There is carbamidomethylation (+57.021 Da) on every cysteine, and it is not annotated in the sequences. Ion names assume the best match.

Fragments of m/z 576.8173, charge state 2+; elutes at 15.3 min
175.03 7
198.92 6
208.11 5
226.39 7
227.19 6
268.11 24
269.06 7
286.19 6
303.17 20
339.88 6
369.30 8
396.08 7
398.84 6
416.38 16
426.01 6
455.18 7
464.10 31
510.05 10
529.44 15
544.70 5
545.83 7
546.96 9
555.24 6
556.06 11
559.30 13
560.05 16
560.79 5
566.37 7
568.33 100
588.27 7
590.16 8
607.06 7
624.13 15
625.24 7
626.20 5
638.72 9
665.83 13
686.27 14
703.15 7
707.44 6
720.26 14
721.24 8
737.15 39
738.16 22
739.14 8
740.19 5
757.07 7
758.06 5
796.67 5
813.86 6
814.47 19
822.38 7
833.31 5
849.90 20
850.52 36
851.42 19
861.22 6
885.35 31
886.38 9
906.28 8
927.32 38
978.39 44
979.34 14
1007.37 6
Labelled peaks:
175.03  y1
303.17  y2
416.38  y3
529.44  y4
885.35  y7
268.11  b2
396.08  b3
510.05  b4
624.13  b5
737.15  b6
850.52  b7
978.39  b8
286.19  y2-17
607.06  b5-17
720.26  b6-17
833.31  b7-17
822.38  a7
625.24  b5+i
721.24  b6-17+i
738.16  b6+i
851.42  b7+i
886.38  y7+i
979.34  b8+i
Leading candidate: [Gln->pyro-Glu]-QRQNNLIQR (secure, 99%)
Calculated mass: 1151.6160 Da; Mass error: +3.5 ppm; Matched intensity: 44%; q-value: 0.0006; From protein: FeoA-like protein (C8U37_10217, A0A2T5IQ12); Protein positions: 124-132; Organism: Trichococcus patagoniensis; Observed mass: 1151.620 Da

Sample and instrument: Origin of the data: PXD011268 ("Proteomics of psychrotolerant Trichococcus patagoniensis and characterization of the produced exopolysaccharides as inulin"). Biological source: Trichococcus patagoniensis. Recorded for this sample: strain: DSM 18806T; material: cells; treatment: growth at 0 °C; extract: French press lysate, in-gel tryptic digest; fraction: gel slice d. For digestion, trypsin was used. Tandem mass spectra were obtained on LTQ Orbitrap by means of CID fragmentation. Fragment m/z values are accurate only to about 0.5.